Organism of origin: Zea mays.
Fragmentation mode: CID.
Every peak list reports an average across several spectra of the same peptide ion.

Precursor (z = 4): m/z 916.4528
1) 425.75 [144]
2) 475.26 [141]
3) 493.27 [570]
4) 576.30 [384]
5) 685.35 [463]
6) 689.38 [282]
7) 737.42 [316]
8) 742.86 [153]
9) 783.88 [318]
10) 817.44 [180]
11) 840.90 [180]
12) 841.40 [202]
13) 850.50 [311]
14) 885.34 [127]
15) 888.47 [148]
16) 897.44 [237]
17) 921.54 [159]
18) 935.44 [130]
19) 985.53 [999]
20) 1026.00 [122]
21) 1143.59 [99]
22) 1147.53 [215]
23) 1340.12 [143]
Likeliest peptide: RPSVPTVIAETDDNANIANAEDPEGTPAQLTTAQR
Match probability: 90%
Other contenders: none
Chemical formula: C152H248N46O59; Calculated mass: 3661.7820 Da; Bonds covered: 15 of 34; Residues the ladder does not order: R1-V7, E10-A15, A18-E21, P23-E24, G25-T26, T32-R35
Fragment assignments: 425.75: b8 2+; 475.26: y4; 493.27: y9 2+; 576.30: y5; 685.35: y13 2+; 689.38: y6; 737.42: b7; 742.86: y14 2+; 783.88: b15 2+; 817.44: y7; 840.90: b16 2+; 841.40: b16 2+ isotope; 850.50: b8; 888.47: y8; 897.44: b17 2+; 921.54: b9; 935.44: y18 2+; 985.53: y9; 1143.59: y11; 1147.53: b22 2+